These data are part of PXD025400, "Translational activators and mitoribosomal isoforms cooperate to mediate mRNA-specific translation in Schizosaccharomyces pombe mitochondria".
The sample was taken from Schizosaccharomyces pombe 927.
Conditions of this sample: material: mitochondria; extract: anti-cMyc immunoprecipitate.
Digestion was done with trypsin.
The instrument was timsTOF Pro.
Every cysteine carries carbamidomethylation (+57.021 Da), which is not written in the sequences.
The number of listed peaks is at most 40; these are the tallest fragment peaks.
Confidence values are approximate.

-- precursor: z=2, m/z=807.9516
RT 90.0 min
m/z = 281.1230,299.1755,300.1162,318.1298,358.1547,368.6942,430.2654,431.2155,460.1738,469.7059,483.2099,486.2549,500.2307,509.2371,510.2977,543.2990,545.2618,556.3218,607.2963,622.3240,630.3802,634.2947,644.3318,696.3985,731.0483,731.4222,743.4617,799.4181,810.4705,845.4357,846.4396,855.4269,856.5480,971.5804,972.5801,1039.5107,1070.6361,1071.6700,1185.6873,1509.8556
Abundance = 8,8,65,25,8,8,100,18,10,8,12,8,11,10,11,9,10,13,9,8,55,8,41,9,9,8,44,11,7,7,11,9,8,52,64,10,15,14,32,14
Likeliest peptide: STELNVDLLSLPSVK
Chance of being right: 99%
Alternatives: nothing close
Elemental formula: C71H123N17O25
Precursor mass error: +0.6 ppm
Explained intensity: 57%
Cleavages seen: 8 of 14
Protein: Vacuolar protein sorting-associated protein 54 (vps54, O14093)
Position in protein: 340-354
Species: Schizosaccharomyces pombe
Observed mass: 1613.889 Da
Stretches of unproven order: S1-E3, S10-L11, P12-K15
Peak identities:
430.2654  y4
300.1162  b3-H2O
630.3802  y6
971.5804  y9
743.4617  y7
644.3318  b6
318.1298  b3
431.2155  b4
1070.6361  y10
1509.8556  y14-H2O
545.2618  b5
856.5480  y8